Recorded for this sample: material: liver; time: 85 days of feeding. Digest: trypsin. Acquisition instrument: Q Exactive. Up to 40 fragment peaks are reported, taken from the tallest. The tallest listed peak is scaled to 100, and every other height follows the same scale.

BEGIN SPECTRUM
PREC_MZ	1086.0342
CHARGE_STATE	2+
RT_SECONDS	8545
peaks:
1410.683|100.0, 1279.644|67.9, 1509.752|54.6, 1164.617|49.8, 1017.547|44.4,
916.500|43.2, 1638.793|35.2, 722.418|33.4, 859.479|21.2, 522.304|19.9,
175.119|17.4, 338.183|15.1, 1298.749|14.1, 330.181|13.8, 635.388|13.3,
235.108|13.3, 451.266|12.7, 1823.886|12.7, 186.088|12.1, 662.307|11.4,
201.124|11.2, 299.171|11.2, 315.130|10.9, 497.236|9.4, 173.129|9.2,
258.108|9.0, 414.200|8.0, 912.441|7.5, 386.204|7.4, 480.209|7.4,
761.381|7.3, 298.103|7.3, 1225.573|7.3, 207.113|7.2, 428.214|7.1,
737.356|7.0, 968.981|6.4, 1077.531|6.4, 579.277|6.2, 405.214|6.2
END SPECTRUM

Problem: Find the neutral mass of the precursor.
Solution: By the relation M = (m/z − 1.00728) × 2, M is 2170.054 Da.

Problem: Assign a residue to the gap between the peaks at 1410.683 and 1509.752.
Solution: The gap is 99.069, which matches valine (V), residue mass 99.068.

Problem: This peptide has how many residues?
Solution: The peptide is 19 residues long.

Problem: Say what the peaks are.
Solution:
- y1, 175.12
- y2, 338.18
- y3, 451.27
- y4, 522.30
- y5, 635.39
- y6, 722.42
- y7, 859.48
- y8, 916.50
- y9, 1017.55
- y10, 1164.62
- y11, 1279.64
- y12, 1410.68
- y13, 1509.75
- y14, 1638.79
- y16, 1823.89
- y16(2+), 912.44
- y17(2+), 968.98
- b2, 235.11
- b4, 405.21
- b7, 761.38
- b3-18, 330.18
- a2, 207.11
- int SL-28, 173.13
- int GQ, 186.09
- int SL, 201.12
- int QE, 258.11
- int LGQ, 299.17
- int GQE, 315.13
- int SLGQ, 386.20
- int GQEV, 414.20
- int LGQE, 428.21

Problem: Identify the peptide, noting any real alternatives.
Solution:
* FSLGQEVMDFTGHSLALYR (0.99)